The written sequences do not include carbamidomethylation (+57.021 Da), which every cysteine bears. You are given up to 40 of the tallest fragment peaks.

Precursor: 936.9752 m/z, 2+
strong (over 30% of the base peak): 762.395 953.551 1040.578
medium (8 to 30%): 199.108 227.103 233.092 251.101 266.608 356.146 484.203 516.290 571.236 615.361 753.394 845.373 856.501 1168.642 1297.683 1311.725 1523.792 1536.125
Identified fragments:
  516.290 y5
  615.361 y6 +V
  856.501 y9 +GAL
  953.551 y10 +P
  1040.578 y11 +S
  1168.642 y12 +Q
  1297.683 y13 +E
  1523.792 y15 +PE
  762.395 y15^2+
  251.101 b2 +YS
  753.394 y15-H2O^2+
  233.092 b2-H2O
  199.108 internal PE-CO
  227.103 internal PE
  356.146 internal PEE
  484.203 internal PEEQ
  571.236 internal PEEQS
Top hit: YSVPEEQSPGALVGNVAR (confidence 99%)
Mods: none
Theoretical neutral mass: 1871.9377 Da
Error: -1.0 ppm
Explained intensity: 91%
Bond coverage: 9 of 17
Precursor neutral mass: 1871.936 Da
Residues the ladder does not order: Y1-S2, P4-E5, G10-L12, G14-R18

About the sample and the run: The study's record names Mus musculus and Rattus norvegicus. The proteins underwent trypsin digestion.